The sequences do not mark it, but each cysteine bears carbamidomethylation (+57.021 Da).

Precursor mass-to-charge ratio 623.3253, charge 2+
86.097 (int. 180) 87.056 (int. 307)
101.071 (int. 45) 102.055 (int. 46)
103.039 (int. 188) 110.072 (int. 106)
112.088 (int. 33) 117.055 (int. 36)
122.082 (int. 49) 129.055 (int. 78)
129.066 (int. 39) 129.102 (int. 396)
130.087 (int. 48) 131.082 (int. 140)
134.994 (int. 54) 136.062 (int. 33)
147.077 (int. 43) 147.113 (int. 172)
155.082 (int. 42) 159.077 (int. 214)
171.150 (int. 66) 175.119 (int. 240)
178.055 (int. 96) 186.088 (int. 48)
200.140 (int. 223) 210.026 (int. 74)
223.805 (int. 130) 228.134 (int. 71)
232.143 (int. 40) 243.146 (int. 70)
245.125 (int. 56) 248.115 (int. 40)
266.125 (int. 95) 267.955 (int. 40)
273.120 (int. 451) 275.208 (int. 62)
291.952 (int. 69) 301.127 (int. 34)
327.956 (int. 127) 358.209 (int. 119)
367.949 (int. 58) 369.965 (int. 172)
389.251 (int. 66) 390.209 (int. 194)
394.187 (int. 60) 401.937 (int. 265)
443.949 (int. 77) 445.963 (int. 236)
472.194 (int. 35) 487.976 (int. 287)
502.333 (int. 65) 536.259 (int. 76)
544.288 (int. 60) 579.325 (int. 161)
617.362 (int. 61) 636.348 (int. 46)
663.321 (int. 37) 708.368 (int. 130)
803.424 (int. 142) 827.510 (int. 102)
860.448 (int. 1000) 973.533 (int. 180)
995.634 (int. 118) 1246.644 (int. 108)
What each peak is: Imm-L/I 86.097 | Imm-N 87.056 | Imm-E 102.055 | y(1)-18 129.102 | y(1)-17 130.087 | a(2) 131.082 | y(1) 147.113 | b(2) 159.077 | internal-IGG 228.134 | a(3) 245.125 | b(3) 273.120 | y(2) 275.208 | y(3) 389.251 | y(4) 502.333 | y(10)(2+) 544.288 | y(5) 617.362 | y(7) 803.424 | y(8) 860.448 | y(9) 973.533
Peptide matches:
1. SANIGGEDLNKK | very strong
Elemental formula: C51H88N16O20
Theoretical neutral mass: 1244.6361 Da
Intensity explained: 46%
Cleavages seen: 9 of 11
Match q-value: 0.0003
Measured neutral mass: 1244.636 Da

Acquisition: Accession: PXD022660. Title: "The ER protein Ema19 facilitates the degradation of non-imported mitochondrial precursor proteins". Species in the dataset: Chlamydomonas reinhardtii and Saccharomyces cerevisiae. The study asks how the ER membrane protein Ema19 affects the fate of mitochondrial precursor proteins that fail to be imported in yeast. The sample: material: cell lysate; medium: full medium with 2% glucose; extract: GFP-Trap co-immunoprecipitation, on-bead tryptic digest. Digestion enzyme: trypsin. The instrument used was Q Exactive HF. Fragment peaks have been charge-reduced to 1+ wherever their charge could be determined.